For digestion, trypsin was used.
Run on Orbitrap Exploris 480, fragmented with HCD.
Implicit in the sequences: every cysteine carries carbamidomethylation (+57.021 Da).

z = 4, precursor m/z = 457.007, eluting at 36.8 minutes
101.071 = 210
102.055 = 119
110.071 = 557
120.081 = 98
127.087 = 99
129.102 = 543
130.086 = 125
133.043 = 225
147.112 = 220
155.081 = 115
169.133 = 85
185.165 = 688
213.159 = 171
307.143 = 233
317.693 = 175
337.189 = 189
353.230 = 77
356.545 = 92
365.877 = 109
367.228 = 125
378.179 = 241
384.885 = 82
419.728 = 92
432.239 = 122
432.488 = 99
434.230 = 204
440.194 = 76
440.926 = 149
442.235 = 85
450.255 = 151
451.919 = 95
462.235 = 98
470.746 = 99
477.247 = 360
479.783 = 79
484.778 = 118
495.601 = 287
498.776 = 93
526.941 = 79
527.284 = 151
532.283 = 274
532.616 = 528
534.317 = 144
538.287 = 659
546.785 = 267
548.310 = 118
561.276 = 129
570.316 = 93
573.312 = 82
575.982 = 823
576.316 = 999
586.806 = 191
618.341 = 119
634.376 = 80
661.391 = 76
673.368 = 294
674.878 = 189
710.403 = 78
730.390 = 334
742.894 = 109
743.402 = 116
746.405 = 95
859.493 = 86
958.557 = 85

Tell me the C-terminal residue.
K = lysine.

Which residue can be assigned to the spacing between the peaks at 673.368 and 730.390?
The spacing comes out at 57.022. That corresponds to glycine (G), residue mass 57.021.

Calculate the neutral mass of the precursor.
First m/z − 1.00728, then × 4: 1823.999 Da.

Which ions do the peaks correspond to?
147.11 y(1) +K, 307.14 y(2) +C, 378.18 y(3) +A, 477.25 y(4) +V, 576.32 y(5) +V, 673.37 y(6) +P, 337.19 y(6)++, 730.39 y(7) +G, 434.23 y(8)++ +H, 546.79 y(11)++ +PAG, 742.89 y(14)++ +HRV, 495.60 y(14)+++, 538.29 y(15)+++ +Q, 575.98 y(16)+++ +L, 432.24 y(16)++++, 213.16 b(2) +VL, 634.38 b(5) +QHR, 317.69 b(5)++, 367.23 b(6)++ +V, 958.56 b(9) +PAG, 479.78 b(9)++, 548.31 b(10)++ +H, 365.88 b(10)+++, 384.89 b(11)+++ +G, 674.88 b(13)++ +PV, 450.26 b(13)+++, 129.10 y(1)-H2O, 130.09 y(1)-NH3, 185.17 a(2), 127.09 int. GP-CO, 155.08 int. GP, 353.23 int. RVP, 101.07 immonium Q, 110.07 immonium H, 133.04 immonium C(cam), 432.49 y(16)++++ 13C, 743.40 y(14)++ 13C

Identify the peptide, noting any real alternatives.
VLQHRVPAGHGPVVACK
Reliability: 0.99
Close rivals: none close